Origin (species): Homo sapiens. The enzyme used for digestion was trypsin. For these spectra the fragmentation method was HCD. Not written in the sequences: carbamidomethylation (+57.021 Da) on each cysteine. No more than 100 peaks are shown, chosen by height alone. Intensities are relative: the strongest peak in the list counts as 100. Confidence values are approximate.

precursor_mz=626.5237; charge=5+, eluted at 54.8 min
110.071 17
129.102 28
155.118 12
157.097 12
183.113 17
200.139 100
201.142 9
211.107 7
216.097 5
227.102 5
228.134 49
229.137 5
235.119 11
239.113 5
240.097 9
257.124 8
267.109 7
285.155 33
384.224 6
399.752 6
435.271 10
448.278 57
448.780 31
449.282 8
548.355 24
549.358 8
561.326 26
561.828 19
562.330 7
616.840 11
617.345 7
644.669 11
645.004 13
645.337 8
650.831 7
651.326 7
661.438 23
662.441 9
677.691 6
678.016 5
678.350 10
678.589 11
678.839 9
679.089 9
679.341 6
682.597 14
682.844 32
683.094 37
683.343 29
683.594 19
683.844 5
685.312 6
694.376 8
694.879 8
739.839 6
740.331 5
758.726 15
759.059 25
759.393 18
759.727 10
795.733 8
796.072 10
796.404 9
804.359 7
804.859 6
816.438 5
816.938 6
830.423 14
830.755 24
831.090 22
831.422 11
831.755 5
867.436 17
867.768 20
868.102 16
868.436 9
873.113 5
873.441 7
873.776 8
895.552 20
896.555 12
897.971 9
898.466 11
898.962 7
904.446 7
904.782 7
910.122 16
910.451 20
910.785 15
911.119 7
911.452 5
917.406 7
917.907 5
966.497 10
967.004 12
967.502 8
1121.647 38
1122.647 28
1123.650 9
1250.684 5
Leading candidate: NLGVQQSQGWVHYMIHEPEPHILLFR
Estimated confidence: almost certain
Alternative assignments: none
Formula: C144H214N40O37S
Precursor mass error: +0.2 ppm
Matched intensity: 68%
Protein's organism: Homo sapiens
Stretches of unproven order: N1-L2, S7-Q8, G9-W10, M14-I15, P18-E19, L24-R26
Peak assignments: H immonium at 110.071; GV-CO internal at 129.102; GV internal at 157.097; a2 at 200.139; a2 iso1 at 201.142; b2-NH3 at 211.107; QS internal at 216.097; EP internal at 227.102; b2 at 228.134; b2 iso1 at 229.137; PH internal at 235.119; HE-CO internal at 239.113; QQ internal at 257.124; HE internal at 267.109; b3 at 285.155; b4 at 384.224; y6++ at 399.752; y3 at 435.271; y7++ at 448.278; y7++ iso1 at 448.780; y7++ iso2 at 449.282; y4 at 548.355; y4 iso1 at 549.358; y9++ at 561.326; y9++ iso1 at 561.828; y9++ iso2 at 562.330; y10-H2O++ at 616.840; y10-H2O++ iso1 at 617.345; y15+++ at 644.669; y15+++ iso1 at 645.004; y15+++ iso2 at 645.337; y5 at 661.438; y5 iso1 at 662.441; y16+++ at 677.691; y11++ at 694.376; y11++ iso1 at 694.879; y18+++ at 758.726; y18+++ iso1 at 759.059; y18+++ iso2 at 759.393; y18+++ iso3 at 759.727; y13++ at 816.438; y13++ iso1 at 816.938; y20+++ at 830.423; y20+++ iso1 at 830.755; y20+++ iso2 at 831.090; y20+++ iso3 at 831.422; y21+++ at 873.113; y21+++ iso1 at 873.441; y21+++ iso2 at 873.776; y7 at 895.552; y7 iso1 at 896.555; y14++ at 897.971; y14++ iso1 at 898.466; y14++ iso2 at 898.962; y15++ at 966.497; y15++ iso1 at 967.004; y15++ iso2 at 967.502; y9 at 1121.647; y9 iso1 at 1122.647; y9 iso2 at 1123.650; y10 at 1250.684